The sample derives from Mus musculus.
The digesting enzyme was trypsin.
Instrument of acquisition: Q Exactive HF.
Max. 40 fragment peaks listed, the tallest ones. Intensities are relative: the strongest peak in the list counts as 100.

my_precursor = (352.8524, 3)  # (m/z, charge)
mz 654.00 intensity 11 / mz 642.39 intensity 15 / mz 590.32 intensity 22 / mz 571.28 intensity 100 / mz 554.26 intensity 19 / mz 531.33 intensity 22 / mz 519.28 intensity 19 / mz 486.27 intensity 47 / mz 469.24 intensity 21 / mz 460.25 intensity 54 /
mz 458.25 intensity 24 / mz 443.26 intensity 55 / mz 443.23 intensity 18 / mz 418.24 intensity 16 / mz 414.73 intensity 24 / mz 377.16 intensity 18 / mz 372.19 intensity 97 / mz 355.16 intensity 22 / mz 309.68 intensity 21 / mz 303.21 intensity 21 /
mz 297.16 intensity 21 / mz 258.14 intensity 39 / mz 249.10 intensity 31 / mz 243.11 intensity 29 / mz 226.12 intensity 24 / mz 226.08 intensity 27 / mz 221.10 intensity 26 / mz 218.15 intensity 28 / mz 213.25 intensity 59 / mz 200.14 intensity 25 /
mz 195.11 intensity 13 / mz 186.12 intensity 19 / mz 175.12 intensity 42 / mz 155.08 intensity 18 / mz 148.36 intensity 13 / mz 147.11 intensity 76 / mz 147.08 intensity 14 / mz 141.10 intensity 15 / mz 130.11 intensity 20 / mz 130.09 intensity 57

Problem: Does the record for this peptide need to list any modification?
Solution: None to report.

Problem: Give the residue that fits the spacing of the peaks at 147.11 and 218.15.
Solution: The residue matching the gap of 71.04 is alanine (A), residue mass 71.04.

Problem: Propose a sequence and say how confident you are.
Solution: KGEGPQNQAK (confidence 0.99)

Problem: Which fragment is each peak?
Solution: 571.28 -> y5-NH3, 372.19 -> b4, 147.11 -> y1, 130.09 -> y1-NH3, 460.25 -> y4, 243.11 -> int(QN), 218.15 -> y2, 200.14 -> y2-H2O, 226.12 -> b5-H2O 2+, 355.16 -> b4-NH3, 297.16 -> b3-H2O, 469.24 -> b5, 186.12 -> b2, 443.23 -> y4-NH3, 155.08 -> int(GP)